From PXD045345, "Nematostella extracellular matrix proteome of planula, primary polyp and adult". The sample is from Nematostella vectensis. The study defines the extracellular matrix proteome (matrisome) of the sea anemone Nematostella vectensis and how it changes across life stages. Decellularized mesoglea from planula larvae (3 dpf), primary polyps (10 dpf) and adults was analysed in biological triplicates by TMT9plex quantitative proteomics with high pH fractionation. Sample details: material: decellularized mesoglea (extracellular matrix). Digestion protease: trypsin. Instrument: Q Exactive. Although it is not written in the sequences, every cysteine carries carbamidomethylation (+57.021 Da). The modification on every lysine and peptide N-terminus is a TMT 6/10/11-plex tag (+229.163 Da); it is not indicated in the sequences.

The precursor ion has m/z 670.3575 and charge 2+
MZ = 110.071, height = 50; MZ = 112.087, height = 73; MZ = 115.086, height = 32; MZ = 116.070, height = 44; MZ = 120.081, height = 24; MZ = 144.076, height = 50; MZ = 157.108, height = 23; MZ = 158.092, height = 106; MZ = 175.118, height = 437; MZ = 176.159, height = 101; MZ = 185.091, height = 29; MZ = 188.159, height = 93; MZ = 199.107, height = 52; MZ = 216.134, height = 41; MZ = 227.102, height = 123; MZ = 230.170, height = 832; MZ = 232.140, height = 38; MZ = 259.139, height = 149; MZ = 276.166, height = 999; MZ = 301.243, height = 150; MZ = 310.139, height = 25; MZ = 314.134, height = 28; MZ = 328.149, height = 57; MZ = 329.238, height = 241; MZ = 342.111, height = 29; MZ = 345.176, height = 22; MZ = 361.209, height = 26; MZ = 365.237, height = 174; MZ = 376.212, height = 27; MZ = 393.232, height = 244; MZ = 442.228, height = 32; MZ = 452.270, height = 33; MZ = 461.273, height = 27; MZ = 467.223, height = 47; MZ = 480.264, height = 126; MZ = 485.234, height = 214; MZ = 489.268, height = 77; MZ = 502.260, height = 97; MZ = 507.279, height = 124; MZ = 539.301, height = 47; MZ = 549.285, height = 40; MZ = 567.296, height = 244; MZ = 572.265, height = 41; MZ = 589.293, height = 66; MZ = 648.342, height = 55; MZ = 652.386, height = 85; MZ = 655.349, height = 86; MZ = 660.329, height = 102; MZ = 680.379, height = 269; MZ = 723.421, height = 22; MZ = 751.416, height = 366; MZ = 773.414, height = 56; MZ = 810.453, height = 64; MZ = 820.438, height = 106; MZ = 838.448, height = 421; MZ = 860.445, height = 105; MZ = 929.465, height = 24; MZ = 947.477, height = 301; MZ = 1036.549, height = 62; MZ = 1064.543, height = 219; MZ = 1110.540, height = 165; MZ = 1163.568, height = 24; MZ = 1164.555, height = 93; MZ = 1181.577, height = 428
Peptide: YSSIASPETR
Match probability: 99%
Modified residues: only the fixed ones; Calculated monoisotopic mass: 1338.6982 Da; Precursor error: +1.7 ppm; Share of listed intensity explained: 75%; Observed mass: 1338.700 Da; Order not shown by the fragments: P7-E8
Labelled peaks:
m/z 112.087: immonium R-NH3
m/z 157.108: y1-H2O
m/z 158.092: y1-NH3
m/z 175.118: y1
m/z 185.091: int(SP)
m/z 199.107: int(PE-CO)
m/z 227.102: int(PE)
m/z 230.170: cleaved tag
m/z 259.139: y2-NH3
m/z 276.166: y2
m/z 310.139: int(PET-H2O)
m/z 314.134: int(SPE)
m/z 328.149: int(PET)
m/z 365.237: a1
m/z 393.232: b1
m/z 452.270: a2
m/z 480.264: b2
m/z 485.234: y4-NH3
m/z 502.260: y4
m/z 539.301: a3
m/z 549.285: b3-H2O
m/z 567.296: b3
m/z 572.265: y5-NH3
m/z 589.293: y5
m/z 652.386: a4
m/z 660.329: y6
m/z 680.379: b4
m/z 723.421: a5
m/z 751.416: b5
m/z 773.414: y7
m/z 810.453: a6
m/z 820.438: b6-H2O
m/z 838.448: b6
m/z 860.445: y8
m/z 929.465: y9-H2O
m/z 947.477: y9
m/z 1036.549: a8
m/z 1064.543: b8